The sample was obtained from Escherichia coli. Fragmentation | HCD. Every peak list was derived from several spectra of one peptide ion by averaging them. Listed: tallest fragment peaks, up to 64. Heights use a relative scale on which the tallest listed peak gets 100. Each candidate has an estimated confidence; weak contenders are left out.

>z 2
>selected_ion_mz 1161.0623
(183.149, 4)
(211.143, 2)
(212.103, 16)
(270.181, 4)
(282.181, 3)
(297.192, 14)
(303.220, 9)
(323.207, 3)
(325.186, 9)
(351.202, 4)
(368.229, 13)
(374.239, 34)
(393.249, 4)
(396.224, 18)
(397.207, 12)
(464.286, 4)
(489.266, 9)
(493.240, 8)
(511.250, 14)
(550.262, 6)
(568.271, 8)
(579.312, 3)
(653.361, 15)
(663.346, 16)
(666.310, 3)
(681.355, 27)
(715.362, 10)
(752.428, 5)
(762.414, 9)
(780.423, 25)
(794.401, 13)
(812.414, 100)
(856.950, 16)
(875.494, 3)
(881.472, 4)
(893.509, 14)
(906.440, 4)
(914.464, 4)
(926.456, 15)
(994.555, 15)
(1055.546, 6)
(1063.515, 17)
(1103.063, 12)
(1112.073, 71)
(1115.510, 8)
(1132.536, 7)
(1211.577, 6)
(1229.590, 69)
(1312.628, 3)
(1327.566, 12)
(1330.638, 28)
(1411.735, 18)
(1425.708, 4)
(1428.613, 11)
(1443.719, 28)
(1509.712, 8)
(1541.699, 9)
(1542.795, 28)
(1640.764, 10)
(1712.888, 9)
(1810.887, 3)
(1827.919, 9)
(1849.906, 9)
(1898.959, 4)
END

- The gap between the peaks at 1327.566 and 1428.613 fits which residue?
  The observed gap, 101.047, agrees with the residue mass of threonine (T), 101.048.

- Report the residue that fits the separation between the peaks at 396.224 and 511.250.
  Spacing 115.026 -> aspartate (D), residue mass 115.027.

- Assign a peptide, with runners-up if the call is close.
  GGPLADGIVITPS(ph)HNPPEDGGIK
Est. probability: 0.99

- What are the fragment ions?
  374.239: y4
489.266: y5
715.362: y7
812.414: y8
926.456: y9
1063.515: y10
1327.566: y12
1428.613: y13
1541.699: y14
1640.764: y15
1810.887: y17
212.103: b3
325.186: b4
396.224: b5
511.250: b6
568.271: b7
681.355: b8
780.423: b9
893.509: b10
994.555: b11
1509.712: b15
794.401: y8-H2O
1229.590: y12-H3PO4
1330.638: y13-H3PO4
1443.719: y14-H3PO4
1542.795: y15-H3PO4
1712.888: y17-H3PO4
856.950: y17-H3PO4++
1827.919: y18-H3PO4
914.464: y18-H3PO4++
1898.959: y19-H3PO4
493.240: b6-H2O
550.262: b7-H2O
663.346: b8-H2O
762.414: b9-H2O
875.494: b10-H2O
1411.735: b15-H3PO4
1849.906: b19-H3PO4
297.192: a4
368.229: a5
653.361: a8
752.428: a9
1112.073: precursor-H3PO4++
183.149: int. PL-CO
211.143: int. PL
270.181: int. GIV
282.181: int. PLA
397.207: int. PLAD